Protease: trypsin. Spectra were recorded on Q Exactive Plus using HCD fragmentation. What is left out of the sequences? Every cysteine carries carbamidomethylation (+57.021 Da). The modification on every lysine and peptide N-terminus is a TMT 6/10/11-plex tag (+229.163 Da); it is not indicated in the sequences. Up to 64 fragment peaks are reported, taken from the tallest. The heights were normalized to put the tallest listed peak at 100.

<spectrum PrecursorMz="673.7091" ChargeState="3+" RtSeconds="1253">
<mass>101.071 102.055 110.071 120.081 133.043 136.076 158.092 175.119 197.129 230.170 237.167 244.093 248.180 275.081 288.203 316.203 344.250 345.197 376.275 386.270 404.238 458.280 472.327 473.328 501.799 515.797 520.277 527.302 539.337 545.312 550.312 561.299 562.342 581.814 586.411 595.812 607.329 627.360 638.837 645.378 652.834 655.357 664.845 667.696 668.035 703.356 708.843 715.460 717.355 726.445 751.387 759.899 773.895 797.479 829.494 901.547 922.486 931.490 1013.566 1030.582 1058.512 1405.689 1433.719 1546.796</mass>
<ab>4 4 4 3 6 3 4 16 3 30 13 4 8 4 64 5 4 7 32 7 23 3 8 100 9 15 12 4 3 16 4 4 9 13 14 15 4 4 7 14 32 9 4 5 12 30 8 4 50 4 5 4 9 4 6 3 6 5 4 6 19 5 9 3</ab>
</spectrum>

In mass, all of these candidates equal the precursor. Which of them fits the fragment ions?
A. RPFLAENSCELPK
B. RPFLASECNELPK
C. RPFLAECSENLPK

Answer: B, RPFLASECNELPK. Matched b and y ions by option: 11 for A, 15 for B and 11 for C.

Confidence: 99%
Ions assigned:
* 376.28 = y1
* 473.33 = y2
* 237.17 = y2²⁺
* 586.41 = y3
* 715.46 = y4
* 829.49 = y5
* 386.27 = b1
* 901.55 = b6
* 1030.58 = b7
* 515.80 = b7²⁺
* 595.81 = b8²⁺
* 652.83 = b9²⁺
* 717.36 = b10²⁺
* 1546.80 = b11
* 773.90 = b11²⁺
* 759.90 = y11-H2O²⁺
* 726.45 = b4-NH3
* 797.48 = b5-NH3
* 1013.57 = b7-NH3
* 708.84 = b10-NH3²⁺
* 668.04 = prec-NH3³⁺
* 244.09 = int. NE
* 275.08 = int. CN
* 102.06 = imm(E)
* 120.08 = imm(F)
* 133.04 = imm(C(cam))
* 230.17 = cleaved tag